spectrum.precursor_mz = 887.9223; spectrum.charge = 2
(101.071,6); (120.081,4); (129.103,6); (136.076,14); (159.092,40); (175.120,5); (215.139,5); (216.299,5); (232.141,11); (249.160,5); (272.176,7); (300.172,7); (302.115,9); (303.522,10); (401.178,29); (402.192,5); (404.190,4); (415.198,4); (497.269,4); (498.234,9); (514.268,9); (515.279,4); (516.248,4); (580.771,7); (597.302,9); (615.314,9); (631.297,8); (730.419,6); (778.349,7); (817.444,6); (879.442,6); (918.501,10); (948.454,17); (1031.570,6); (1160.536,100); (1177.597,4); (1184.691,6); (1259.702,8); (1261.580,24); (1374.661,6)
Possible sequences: {"VDWLTPDGLSTWGDGR": "99%"}
Mods: none
Matched intensity: 72%
Bond coverage: 8 of 15
Measured neutral mass: 1773.830 Da
Residues the ladder does not order: V1-W3, P6-D7, G8-L9, S10-W12, G13-D14
Ion assignments: 175.120 [y1], 232.141 [y2], 404.190 [y4], 778.349 [y7], 948.454 [y9], 1160.536 [y11], 580.771 [y11^2+], 1261.580 [y12], 631.297 [y12^2+], 1374.661 [y13], 401.178 [b3], 514.268 [b4], 615.314 [b5], 597.302 [b5-18], 215.139 [internal LT], 272.176 [internal WL-28], 300.172 [internal WL], 302.115 [internal DW], 415.198 [internal DWL], 516.248 [internal DWLT], 159.092 [imm W]

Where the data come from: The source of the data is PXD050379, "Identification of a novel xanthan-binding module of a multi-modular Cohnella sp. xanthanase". Species sampled: Cohnella sp. Culture supernatants in LDS buffer, short NuPAGE run, in-gel trypsin digestion; nanoLC C18 110 min gradient on Q Exactive HF-X, positive DDA HCD; MaxQuant LFQ. Sample details: strain: 56 VKM B-36720; genome: JAZDQE000000000; material: culture supernatant (secretome); extract: in-gel tryptic digest. Protease used: trypsin. Which fragmentation method? HCD.